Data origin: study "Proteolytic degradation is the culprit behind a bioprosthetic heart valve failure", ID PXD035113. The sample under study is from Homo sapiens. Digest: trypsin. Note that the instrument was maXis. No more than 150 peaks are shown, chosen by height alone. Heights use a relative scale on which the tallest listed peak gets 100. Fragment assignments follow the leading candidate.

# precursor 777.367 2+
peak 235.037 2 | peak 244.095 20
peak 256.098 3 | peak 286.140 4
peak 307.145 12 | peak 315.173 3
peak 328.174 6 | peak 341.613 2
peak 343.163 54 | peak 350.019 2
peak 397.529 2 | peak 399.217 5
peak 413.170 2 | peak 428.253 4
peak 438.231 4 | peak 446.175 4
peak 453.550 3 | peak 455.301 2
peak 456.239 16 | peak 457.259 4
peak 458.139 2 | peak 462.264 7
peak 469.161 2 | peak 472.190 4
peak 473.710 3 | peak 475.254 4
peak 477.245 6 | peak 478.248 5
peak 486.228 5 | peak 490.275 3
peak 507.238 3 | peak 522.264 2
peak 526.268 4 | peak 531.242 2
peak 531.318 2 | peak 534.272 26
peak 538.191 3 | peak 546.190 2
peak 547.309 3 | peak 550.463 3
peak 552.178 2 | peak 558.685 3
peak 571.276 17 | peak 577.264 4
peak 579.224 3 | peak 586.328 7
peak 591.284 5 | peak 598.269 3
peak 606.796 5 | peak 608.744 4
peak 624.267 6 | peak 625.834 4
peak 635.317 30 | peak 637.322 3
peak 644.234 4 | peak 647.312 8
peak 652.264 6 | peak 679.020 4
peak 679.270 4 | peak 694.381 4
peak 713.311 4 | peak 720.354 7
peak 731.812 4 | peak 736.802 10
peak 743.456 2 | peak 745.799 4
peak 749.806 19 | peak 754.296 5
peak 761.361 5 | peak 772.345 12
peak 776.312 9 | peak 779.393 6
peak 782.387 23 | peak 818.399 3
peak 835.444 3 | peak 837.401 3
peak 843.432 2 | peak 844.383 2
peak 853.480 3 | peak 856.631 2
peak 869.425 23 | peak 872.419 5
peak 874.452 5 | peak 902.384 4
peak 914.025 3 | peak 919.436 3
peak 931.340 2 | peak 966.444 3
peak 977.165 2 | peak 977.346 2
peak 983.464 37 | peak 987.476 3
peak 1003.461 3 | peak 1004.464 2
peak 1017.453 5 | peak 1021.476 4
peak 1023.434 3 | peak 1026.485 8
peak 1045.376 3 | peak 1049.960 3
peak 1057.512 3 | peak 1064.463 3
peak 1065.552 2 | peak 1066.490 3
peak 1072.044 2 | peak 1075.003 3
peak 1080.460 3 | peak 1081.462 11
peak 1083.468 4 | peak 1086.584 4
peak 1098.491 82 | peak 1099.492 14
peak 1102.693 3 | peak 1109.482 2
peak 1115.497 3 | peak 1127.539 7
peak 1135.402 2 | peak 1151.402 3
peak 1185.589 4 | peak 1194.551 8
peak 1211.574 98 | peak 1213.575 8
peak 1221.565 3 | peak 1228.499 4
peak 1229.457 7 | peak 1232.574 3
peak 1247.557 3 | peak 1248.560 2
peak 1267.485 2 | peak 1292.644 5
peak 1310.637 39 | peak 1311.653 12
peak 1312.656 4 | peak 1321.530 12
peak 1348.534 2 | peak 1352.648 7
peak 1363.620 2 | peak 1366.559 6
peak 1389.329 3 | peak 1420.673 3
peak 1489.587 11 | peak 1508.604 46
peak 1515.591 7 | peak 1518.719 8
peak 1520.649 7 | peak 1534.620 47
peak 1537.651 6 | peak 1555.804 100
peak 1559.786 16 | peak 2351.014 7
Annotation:
244.10 → b(2)
307.15 → y(2)
315.17 → a(3)
343.16 → b(3)
428.25 → a(4)
438.23 → b(4)-H2O
456.24 → b(4)
477.25 → y(4)
534.27 → y(5)
571.28 → b(5)
635.32 → y(6)
647.31 → y(12)-NH3²⁺
720.35 → y(13)²⁺
772.35 → b(7)
782.39 → y(7)
869.43 → y(8)
902.38 → b(8)-NH3
919.44 → b(8)
966.44 → y(9)-NH3
983.46 → y(9)
1080.46 → y(10)-H2O
1081.46 → y(10)-NH3
1098.49 → y(10)
1099.49 → y(10)+i
1194.55 → y(11)-NH3
1211.57 → y(11)
1292.64 → y(12)-H2O
1310.64 → y(12)
Match: (cam)-GEVLDNSFTGGIC(cam)K
Chance of being right: 85%
Lower-ranked matches: none
Modifications: carbamidomethylation on the N-terminus and carbamidomethylation on C13; Calculated monoisotopic mass: 1552.7192 Da; Share of listed intensity explained: 45%; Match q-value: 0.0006; Source protein: Complement component C6 (C6, P13671); Protein positions: 206-219; Organism: Homo sapiens; Measured neutral mass: 1552.719 Da